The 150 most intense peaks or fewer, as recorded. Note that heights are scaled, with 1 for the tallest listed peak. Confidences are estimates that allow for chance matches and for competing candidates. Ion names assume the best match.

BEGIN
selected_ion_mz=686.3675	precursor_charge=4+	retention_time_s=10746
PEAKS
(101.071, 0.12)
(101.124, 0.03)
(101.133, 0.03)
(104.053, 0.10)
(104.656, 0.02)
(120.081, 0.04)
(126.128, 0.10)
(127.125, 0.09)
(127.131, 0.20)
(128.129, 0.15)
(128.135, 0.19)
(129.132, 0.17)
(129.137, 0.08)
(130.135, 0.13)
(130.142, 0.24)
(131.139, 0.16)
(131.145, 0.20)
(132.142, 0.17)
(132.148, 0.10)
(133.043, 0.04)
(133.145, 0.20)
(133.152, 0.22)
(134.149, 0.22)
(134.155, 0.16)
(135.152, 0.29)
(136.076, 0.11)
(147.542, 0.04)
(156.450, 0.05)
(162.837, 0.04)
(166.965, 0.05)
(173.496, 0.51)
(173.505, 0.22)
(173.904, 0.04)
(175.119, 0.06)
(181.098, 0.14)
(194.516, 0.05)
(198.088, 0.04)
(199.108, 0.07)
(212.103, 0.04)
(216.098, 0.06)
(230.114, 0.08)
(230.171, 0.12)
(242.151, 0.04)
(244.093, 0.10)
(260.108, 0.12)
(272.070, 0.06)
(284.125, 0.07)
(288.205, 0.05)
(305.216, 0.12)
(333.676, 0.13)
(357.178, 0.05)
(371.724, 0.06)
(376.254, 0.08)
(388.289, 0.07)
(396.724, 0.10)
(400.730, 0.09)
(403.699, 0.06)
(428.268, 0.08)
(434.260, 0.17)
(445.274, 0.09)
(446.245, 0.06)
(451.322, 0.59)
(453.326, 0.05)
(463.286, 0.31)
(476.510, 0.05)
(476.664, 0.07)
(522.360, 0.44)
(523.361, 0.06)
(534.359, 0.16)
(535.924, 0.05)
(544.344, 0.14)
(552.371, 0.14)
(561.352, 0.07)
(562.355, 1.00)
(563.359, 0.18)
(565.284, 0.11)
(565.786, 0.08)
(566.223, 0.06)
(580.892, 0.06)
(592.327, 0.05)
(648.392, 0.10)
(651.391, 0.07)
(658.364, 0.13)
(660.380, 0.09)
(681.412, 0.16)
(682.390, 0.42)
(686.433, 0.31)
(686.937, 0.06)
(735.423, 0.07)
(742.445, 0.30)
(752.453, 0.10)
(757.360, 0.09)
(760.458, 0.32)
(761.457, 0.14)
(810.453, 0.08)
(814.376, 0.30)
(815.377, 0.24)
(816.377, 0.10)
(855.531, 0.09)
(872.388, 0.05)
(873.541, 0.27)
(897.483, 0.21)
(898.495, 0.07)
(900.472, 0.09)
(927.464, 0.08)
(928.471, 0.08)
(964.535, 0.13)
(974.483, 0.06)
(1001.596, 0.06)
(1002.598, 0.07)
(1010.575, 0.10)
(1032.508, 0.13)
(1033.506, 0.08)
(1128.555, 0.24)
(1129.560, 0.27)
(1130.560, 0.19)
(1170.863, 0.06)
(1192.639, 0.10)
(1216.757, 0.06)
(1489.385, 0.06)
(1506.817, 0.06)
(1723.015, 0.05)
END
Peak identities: 451.322 -> y1+ +K(+304.21); 522.360 -> y2+ +A; 682.390 -> y3+ +C(+57.02); 810.453 -> y4+ +Q; 897.483 -> y5+ +S; 1010.575 -> y6+ +L; 376.254 -> b1+ +(+304.21)-A; 463.286 -> b2+ +S; 562.355 -> b3+ +V; 760.458 -> b5+ +PT; 873.541 -> b6+ +I; 1001.596 -> b7+ +Q; 445.274 -> b2-H2O+; 544.344 -> b3-H2O+; 742.445 -> b5-H2O+; 855.531 -> b6-H2O+; 534.359 -> a3+; 181.098 -> int. PT-H2O; 198.088 -> int. SQ-H2O; 199.108 -> int. PT; 212.103 -> int. ASA-H2O; 216.098 -> int. SQ; 230.114 -> int. ASA; 242.151 -> int. IQ; 244.093 -> int. QD; 260.108 -> int. MQ; 357.178 -> int. IQD; 101.071 -> Imm-Q; 104.053 -> Imm-M; 133.043 -> Imm-C(cam); 305.216 -> tag ion; 126.128 -> reporter; 127.125 -> reporter; 127.131 -> reporter; 128.129 -> reporter; 128.135 -> reporter; 129.132 -> reporter; 129.137 -> reporter; 130.135 -> reporter; 130.142 -> reporter; 131.139 -> reporter; 131.145 -> reporter; 132.142 -> reporter; 132.148 -> reporter; 133.145 -> reporter; 133.152 -> reporter; 134.149 -> reporter; 134.155 -> reporter; 135.152 -> reporter; 523.361 -> y2+ M+1; 563.359 -> b3+ M+1; 761.457 -> b5+ M+1; 1002.598 -> b7+ M+1
Ranked matches:
1. (+304.21)-ASVPTIQDQASAMQLSQC(+57.02)AK(+304.21) [99%]
Elemental formula: C103[13C]14H198N28[15N]4O38S2
Monoisotopic mass: 2741.4337 Da
Share of listed intensity explained: 58%
Cleavages seen: 12 of 19
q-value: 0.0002
Protein: Talin-1 (Tln1, P26039)
Position in protein: 1006-1025
Organism: Mus musculus
Precursor neutral mass: 2741.441 Da

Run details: The sample originates from Mus musculus. Protease: trypsin. For these measurements the instrument was Orbitrap Fusion and fragmentation was done by HCD.